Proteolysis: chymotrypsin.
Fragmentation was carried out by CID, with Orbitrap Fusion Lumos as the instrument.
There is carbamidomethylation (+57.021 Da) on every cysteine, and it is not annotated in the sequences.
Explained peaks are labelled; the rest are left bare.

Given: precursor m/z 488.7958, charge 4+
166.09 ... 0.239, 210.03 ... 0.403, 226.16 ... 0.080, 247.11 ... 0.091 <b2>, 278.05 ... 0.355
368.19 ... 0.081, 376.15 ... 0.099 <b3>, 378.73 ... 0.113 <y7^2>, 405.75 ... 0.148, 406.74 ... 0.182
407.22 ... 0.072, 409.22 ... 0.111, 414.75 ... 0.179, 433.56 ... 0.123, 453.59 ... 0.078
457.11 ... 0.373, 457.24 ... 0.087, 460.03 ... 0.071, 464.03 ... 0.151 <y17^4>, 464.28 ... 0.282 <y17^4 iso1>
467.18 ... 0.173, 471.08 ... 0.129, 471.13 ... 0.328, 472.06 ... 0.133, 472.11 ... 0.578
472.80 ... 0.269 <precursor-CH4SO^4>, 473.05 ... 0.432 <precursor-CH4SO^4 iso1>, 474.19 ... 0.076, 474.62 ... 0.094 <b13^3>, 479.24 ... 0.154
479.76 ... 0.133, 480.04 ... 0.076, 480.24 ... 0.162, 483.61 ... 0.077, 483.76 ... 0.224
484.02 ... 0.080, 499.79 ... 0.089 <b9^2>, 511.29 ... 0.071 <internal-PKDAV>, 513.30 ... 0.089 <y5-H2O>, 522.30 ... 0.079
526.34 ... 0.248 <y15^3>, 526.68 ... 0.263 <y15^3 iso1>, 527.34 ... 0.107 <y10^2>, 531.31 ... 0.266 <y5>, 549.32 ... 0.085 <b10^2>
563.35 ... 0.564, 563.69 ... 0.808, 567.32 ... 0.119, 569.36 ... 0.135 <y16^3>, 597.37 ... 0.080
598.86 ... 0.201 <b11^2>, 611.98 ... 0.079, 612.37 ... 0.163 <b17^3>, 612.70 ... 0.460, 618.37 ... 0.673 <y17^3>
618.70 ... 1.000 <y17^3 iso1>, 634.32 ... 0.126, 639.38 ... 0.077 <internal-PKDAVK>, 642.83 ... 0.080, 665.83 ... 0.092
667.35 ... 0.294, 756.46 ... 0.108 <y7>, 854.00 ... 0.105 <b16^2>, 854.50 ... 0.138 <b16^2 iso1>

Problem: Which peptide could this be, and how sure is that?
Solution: VM[Oxidation]EPKVAKVVVPKDAVKV
How sure: 99%